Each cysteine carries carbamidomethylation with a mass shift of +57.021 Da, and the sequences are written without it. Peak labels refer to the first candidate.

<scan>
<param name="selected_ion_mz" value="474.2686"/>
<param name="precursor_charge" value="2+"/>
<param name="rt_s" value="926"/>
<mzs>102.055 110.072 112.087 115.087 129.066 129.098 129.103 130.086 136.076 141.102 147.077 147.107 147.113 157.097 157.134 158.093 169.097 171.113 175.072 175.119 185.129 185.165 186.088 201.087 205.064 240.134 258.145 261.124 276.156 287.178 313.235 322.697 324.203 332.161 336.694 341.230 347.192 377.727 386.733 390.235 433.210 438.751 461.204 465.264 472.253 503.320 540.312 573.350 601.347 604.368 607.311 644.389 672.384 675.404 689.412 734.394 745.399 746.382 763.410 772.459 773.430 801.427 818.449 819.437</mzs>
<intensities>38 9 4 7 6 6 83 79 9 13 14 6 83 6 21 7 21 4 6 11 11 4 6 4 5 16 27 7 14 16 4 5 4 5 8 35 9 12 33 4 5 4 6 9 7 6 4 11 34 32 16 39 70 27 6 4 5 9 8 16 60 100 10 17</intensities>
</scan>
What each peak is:
| m/z | ion |
|---|---|
| 801.427 | b7 |
| 129.103 | y1-H2O |
| 147.113 | y1 |
| 130.086 | y1-NH3 |
| 672.384 | b6 |
| 773.430 | a7 |
| 644.389 | a6 |
| 102.055 | imm. E |
| 341.230 | b3 |
| 601.347 | b5 |
| 258.145 | y2-H2O |
| 157.134 | a2 |
| 607.311 | y5 |
| 276.156 | y2 |
| 185.129 | b2 |
| 573.350 | a5 |
| 465.264 | parent-H2O^2 |
| 746.382 | y6-NH3 |
| 347.192 | y3 |
| 136.076 | imm. Y |
| 336.694 | b6^2 |
| 763.410 | y6 |
| 261.124 | int. PY |
| 461.204 | int. PYAE |
| 745.399 | y6-H2O |
| 332.161 | int. PYA |
| 112.087 | imm. R-NH3 |
| 313.235 | a3 |
| 201.087 | int. AE |
| 324.203 | b3-NH3 |
| 438.751 | y7^2 |
Candidate peptides:
1) ALRPYAEK | confident
Elemental formula: C43H70N12O12 | Calculated mass: 946.5236 Da | Precursor mass error: -1.0 ppm | Explained intensity: 70% | Backbone bonds with an ion: 6 of 7 | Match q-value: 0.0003 | Taxon: Mycobacterium tuberculosis | Order not shown by the fragments: P4-Y5

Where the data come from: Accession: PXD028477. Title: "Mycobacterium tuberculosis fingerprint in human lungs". Species in the dataset: Homo sapiens and Mycobacterium tuberculosis H37Rv. The sample: material: exhaled breath condensate; extract: total protein, trypsin digest. Digestion enzyme: trypsin. The peptides were measured on Q Exactive HF-X.